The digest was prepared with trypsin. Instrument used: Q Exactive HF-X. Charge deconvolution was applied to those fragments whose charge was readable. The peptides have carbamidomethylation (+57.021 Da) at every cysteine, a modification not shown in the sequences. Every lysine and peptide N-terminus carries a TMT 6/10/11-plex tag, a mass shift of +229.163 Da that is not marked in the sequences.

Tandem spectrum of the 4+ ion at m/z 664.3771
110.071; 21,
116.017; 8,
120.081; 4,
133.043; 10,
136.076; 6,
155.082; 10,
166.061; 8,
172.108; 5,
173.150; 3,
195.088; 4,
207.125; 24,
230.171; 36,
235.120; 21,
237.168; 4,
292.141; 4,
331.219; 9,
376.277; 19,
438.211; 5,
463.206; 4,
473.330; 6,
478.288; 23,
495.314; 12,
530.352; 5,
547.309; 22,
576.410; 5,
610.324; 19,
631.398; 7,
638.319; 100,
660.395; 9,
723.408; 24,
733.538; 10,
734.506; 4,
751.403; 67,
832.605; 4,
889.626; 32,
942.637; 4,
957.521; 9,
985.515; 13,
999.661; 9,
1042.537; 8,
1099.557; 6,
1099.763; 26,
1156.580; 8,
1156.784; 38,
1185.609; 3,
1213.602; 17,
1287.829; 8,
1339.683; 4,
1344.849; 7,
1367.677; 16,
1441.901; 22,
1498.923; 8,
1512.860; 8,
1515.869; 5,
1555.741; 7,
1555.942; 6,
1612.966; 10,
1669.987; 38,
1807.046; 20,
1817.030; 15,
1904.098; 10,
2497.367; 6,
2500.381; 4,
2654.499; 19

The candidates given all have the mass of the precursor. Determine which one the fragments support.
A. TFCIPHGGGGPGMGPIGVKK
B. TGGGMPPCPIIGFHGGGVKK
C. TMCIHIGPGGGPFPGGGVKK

A fits best.

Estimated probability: 99%
Interpreted peaks:
  376.277 y1
  733.538 y2
  832.605 y3
  889.626 y4
  1099.763 y6
  1156.784 y7
  1287.829 y8
  1344.849 y9
  1441.901 y10
  1498.923 y11
  1555.942 y12
  1612.966 y13
  1669.987 y14
  1807.046 y15
  1904.098 y16
  331.219 b1
  478.288 b2
  638.319 b3
  751.403 b4
  985.515 b6
  1042.537 b7
  1099.557 b8
  1156.580 b9
  1213.602 b10
  1367.677 b12
  1555.741 b14
  610.324 a3
  723.408 a4
  957.521 a6
  1185.609 a10
  1339.683 a12
  2654.499 prec
  155.082 internal-GP
  195.088 internal-HG
  207.125 internal-PH-28
  235.120 internal-PH
  292.141 internal-PHG
  463.206 internal-PHGGGG
  110.071 Imm-H
  120.081 Imm-F
  133.043 Imm-C(cam)
  230.171 intact tag